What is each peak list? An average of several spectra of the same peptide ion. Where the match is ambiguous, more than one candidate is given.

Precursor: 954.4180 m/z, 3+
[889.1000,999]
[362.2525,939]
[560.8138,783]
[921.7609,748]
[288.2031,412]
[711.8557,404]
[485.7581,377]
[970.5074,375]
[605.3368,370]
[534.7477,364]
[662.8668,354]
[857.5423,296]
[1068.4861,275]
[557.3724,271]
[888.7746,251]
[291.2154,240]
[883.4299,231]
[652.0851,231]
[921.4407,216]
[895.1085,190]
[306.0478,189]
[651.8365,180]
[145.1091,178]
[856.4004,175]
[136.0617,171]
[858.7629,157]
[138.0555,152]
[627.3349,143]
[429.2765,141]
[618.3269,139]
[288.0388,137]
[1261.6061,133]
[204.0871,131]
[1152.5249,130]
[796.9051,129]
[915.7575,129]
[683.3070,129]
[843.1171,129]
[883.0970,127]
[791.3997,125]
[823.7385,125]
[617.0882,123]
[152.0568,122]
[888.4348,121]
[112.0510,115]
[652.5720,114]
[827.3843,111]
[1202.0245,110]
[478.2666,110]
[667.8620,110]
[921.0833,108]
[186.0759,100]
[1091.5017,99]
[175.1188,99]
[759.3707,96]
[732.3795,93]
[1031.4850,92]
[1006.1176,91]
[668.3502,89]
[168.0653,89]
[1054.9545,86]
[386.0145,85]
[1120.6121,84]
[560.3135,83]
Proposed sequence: (itraq4)-K(itraq4)GT(ph)GDC(cam)S(ph)DEEVDGK(itraq4)ADGADAK(itraq4) (0.98)
Mods: an iTRAQ 4-plex tag on the N-terminus, an iTRAQ 4-plex tag on K1, phosphorylation on T3, carbamidomethylation on C6, phosphorylation on S7, an iTRAQ 4-plex tag on K14 and an iTRAQ 4-plex tag on K21 | Elemental formula: C98[13C]12H183N29[15N]4O49P2S | Monoisotopic mass: 2860.2322 Da | Share of listed intensity explained: 30% | Backbone bonds with an ion: 10 of 20 | Protein match: Myosin-9 (Myh9, Q8VDD5) | Location: 1937-1957 | Stretches of unproven order: K1-D5, C6-D8, G13-K14, A15-D16, G17-D19
Annotation:
145.1091 → tag ion
291.2154 → y1
362.2525 → y2
560.8138 → y9^2
605.3368 → y5
618.3269 → y10^2
667.8620 → y11^2
732.3795 → y12^2
791.3997 → y7
796.9051 → y13^2
827.3843 → b5
921.7609 → precursor-H3PO4^3
1054.9545 → y18-H3PO4^2
1120.6121 → y9

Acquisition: The sample under study is from Mus musculus. Fragmentation: HCD.